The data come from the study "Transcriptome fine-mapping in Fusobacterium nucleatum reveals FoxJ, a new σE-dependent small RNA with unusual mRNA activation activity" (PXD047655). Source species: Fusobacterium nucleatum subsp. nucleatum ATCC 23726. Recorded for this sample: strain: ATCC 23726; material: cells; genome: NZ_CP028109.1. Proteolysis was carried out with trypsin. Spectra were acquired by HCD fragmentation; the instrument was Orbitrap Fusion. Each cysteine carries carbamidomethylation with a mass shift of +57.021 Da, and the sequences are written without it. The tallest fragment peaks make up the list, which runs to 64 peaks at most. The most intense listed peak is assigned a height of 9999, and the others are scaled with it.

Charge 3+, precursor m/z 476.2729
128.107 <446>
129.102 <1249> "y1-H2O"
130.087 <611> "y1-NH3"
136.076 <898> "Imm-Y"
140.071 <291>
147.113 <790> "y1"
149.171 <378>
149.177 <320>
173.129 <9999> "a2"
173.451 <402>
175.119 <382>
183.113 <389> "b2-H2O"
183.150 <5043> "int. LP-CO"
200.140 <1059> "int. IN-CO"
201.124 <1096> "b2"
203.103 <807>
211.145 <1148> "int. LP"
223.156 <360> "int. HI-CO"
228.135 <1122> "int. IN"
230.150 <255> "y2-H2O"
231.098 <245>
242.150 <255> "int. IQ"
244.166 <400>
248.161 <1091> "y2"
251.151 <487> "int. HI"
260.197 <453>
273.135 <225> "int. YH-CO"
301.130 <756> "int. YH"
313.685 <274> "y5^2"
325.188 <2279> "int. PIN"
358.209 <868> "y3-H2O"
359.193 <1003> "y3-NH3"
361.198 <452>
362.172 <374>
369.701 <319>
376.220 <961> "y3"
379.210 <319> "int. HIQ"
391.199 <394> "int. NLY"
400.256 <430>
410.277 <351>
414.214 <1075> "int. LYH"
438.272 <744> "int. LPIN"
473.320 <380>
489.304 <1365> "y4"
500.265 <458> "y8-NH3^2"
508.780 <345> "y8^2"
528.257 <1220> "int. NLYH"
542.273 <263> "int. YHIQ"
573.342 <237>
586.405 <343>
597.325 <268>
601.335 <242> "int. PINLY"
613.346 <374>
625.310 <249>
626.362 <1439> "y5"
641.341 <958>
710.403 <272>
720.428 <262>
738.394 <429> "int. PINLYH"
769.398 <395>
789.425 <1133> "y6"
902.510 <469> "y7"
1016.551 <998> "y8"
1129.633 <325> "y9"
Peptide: SLPINLYHIQTK
Match confidence: very high
Formula: C66H107N17O18
Precursor mass error: -0.8 ppm
Matched intensity: 82%
Backbone bonds with an ion: 10 of 11
Protein match: Proline--tRNA ligase (proS, Q8RIE2)
Position in protein: 127-138
Neutral mass: 1425.797 Da
Order not shown by the fragments: S1-L2